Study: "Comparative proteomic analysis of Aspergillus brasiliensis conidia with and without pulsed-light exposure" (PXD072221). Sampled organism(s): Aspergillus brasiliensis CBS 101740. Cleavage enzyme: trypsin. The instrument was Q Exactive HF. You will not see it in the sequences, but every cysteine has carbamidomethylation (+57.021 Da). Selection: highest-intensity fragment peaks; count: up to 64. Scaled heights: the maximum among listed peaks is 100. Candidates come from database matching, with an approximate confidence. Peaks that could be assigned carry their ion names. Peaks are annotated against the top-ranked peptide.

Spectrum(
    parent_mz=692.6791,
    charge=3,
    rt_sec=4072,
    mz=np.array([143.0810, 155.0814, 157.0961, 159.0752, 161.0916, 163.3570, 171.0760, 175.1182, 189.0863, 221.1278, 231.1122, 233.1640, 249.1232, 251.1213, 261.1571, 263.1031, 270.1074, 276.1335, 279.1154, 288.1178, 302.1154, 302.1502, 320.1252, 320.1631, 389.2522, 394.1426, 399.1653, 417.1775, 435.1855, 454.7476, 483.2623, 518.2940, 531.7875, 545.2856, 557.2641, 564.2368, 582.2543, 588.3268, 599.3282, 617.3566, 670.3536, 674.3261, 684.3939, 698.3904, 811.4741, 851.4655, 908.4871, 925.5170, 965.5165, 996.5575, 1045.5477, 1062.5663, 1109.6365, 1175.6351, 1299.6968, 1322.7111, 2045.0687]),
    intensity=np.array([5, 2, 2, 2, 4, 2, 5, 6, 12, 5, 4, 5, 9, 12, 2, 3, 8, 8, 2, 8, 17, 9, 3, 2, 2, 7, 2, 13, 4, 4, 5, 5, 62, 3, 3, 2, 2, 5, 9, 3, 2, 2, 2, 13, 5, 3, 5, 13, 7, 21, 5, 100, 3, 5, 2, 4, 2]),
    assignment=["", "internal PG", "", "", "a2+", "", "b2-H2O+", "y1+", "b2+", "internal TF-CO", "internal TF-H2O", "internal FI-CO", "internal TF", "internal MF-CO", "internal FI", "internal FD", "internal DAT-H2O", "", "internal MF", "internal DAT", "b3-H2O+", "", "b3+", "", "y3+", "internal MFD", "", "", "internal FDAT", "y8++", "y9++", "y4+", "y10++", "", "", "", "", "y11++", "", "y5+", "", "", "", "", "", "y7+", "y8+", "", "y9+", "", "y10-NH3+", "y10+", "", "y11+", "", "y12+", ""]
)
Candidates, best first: {"STMFDATFIPGGPHVETLR": "high"}
Monoisotopic mass: 2075.0146 Da; Share of listed intensity explained: 72%; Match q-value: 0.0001; Precursor neutral mass: 2075.015 Da; Order not shown by the fragments: S1-T2, F4-T7, P13-H14, T17-L18
Looks chimeric with: AGFIANLVSSLHR, charge 2, m/z 692.89; its peaks: b3+ 276.1335, y6+ 698.3904, y7+ 811.4741, y8+ 925.5170, y9+ 996.5575, y10+ 1109.6365